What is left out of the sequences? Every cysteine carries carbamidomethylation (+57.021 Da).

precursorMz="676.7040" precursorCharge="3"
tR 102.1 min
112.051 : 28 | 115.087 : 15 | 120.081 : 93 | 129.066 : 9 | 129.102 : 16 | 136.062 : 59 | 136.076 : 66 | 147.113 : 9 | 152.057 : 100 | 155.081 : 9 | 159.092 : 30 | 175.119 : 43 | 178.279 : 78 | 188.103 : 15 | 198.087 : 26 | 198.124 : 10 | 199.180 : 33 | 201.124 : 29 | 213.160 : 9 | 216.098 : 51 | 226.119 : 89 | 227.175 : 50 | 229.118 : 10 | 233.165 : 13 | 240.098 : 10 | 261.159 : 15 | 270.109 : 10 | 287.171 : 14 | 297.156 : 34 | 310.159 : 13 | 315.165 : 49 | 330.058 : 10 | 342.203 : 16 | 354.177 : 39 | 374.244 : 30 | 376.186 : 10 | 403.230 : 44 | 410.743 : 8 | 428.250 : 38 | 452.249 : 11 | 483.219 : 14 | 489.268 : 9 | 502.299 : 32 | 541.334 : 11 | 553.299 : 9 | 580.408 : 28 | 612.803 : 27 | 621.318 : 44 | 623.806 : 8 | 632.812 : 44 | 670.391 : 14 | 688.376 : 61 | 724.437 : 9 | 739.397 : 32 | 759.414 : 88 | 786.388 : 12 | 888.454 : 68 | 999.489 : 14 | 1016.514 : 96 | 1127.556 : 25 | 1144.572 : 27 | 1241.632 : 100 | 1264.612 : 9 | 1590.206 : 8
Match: NTVILFVPQQEAWVVER 99%
Modifications: none
Molecular formula: C94H146N24O26
Monoisotopic mass: 2027.0840 Da
Error: +3.0 ppm
Matched intensity: 68%
Backbone bonds with an ion: 13 of 16
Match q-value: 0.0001
Precursor neutral mass: 2027.090 Da
Residues the ladder does not order: N1-T2, F6-V7, V15-E16
Annotation:
1241.63	y10
1016.51	y8
120.08	immonium F
226.12	internal PQ
759.41	y6
888.45	y7
688.38	y5
216.10	b2
227.18	internal IL
315.17	b3
403.23	y3
621.32	y10++
175.12	y1
354.18	internal PQQ
428.25	b4
297.16	b3-H2O
199.18	internal IL-CO
502.30	y4
159.09	immonium W
374.24	internal ILF
201.12	internal TV
612.80	y10-NH3++
1144.57	y9
198.09	b2-H2O
1127.56	y9-NH3
188.10	a2
261.16	internal LF
287.17	a3
483.22	internal PQQE
999.49	y8-NH3
670.39	b6-H2O
233.17	internal LF-CO
541.33	b5
198.12	internal PQ-CO
229.12	internal VE
213.16	internal VI

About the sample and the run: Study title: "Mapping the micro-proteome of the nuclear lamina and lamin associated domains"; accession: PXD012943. In terms of species, the sample is from Mus musculus. Digest: trypsin. The instrument in this experiment was LTQ Orbitrap; ions were fragmented by HCD.